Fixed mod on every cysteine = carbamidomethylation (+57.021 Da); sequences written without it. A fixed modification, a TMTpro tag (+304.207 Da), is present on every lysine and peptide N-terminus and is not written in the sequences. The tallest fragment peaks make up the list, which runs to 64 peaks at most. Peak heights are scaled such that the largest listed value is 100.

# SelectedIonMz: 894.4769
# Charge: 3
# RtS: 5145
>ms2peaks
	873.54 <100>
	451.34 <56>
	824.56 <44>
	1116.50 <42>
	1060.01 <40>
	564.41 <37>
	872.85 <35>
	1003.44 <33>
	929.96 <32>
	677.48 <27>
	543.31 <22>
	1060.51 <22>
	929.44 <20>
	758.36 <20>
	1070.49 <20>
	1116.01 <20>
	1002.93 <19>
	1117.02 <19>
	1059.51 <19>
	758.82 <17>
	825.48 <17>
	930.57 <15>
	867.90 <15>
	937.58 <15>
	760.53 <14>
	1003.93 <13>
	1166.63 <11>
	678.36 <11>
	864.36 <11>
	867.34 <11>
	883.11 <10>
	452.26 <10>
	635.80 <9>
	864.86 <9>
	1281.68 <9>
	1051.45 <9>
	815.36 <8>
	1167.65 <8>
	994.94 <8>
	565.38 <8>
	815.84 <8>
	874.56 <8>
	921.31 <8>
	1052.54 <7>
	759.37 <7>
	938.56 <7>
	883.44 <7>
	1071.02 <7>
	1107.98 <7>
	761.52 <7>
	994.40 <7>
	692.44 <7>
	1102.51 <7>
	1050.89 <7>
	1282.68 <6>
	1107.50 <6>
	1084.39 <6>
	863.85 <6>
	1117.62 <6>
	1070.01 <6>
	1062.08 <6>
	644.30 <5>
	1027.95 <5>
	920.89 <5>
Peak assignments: y1 = 451.34, y2 = 564.41, y3 = 677.48, y4 = 824.56, y5 = 937.58, y7 = 1166.63, y8 = 1281.68, y16++ = 1070.49, b2 = 543.31, b9++ = 644.30, b11++ = 758.36, b12++ = 815.36, b13++ = 872.85, b14++ = 929.96, b15++ = 1003.44, b16++ = 1060.01, b17++ = 1116.50, b5-H2O = 883.44, b9-NH3++ or b9-H2O++ = 635.80, b13-NH3++ or b13-H2O++ = 864.36, y1 M+1 = 452.26, y2 M+1 = 565.38, y3 M+1 = 678.36, y4 M+1 = 825.48, y5 M+1 = 938.56, y7 M+1 = 1167.65, y8 M+1 = 1282.68
Assignment: THPNFNGNTLDNDIM[+15.9949]LIK
Reliability: 99%
Competing matches: n/a
Mods: oxidation on M15; Error: -1.9 ppm; Bonds covered: 10 of 17; From protein: Trypsin (P00761); Location: 80-97; Organism: Sus scrofa; Termini: one end was not made by the enzyme; Stretches of unproven order: T1-H2, P3-T9

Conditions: Taxon: Homo sapiens. Recorded for this sample: strain: Ramos; material: cells; extract: streptavidin enrichment of probe-labelled proteins (protein-directed ABPP); method: TMT multiplex, MS3, Orbitrap; multiplexed conditions: DMSO or competitors FWG-1A, FWG-1B, FWG-2A, FWG-2B (50 µM, 3 h) followed by alkyne probes FWG-3A, FWG-3B, FWG-4A, FWG-4B (10 µM, 1 h); fraction: 08. The enzyme used for digestion was trypsin. Peptides were fragmented with CID. Low-resolution MS/MS; allow 0.5 m/z on fragment masses.